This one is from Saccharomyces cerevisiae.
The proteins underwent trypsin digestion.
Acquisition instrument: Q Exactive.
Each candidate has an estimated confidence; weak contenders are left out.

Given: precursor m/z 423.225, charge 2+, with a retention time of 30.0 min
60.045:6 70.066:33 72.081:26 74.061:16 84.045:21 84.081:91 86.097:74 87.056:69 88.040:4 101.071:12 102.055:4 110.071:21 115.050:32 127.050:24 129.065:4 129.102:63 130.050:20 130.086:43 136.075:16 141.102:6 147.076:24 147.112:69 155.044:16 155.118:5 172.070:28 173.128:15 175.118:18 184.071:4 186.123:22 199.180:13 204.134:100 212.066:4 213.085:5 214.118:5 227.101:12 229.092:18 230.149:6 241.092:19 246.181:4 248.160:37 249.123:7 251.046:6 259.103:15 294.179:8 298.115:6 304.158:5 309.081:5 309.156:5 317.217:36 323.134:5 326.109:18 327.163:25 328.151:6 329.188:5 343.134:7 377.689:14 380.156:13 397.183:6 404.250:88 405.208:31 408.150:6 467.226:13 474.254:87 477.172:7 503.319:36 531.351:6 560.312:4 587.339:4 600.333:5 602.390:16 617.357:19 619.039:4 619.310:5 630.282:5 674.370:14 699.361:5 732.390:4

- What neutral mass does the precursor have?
  844.435 Da. Working: subtract the proton mass 1.00728 from the m/z, then multiply by 2.

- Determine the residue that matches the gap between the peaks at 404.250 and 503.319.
  The observed gap, 99.069, agrees with the residue mass of valine (V), 99.068.

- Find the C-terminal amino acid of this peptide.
  K = lysine.

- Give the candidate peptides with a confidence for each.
  1. GGNNVSLGK [99%]

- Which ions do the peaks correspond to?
  147.112,y1
204.134,y2
317.217,y3
404.250,y4
503.319,y5
617.357,y6
115.050,b2
229.092,b3
343.134,b4
129.102,y1-H2O
130.086,y1-NH3
186.123,y2-H2O
600.333,y6-NH3
212.066,b3-NH3
326.109,b4-NH3
87.056,a2
172.070,int GN
214.118,int NV
60.045,immonium S
72.081,immonium V
84.081,immonium K-NH3
86.097,immonium L/I

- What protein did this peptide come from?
  NADPH--cytochrome P450 reductase (NCP1, P16603), residues 565 to 573.

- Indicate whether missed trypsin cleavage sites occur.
  None present.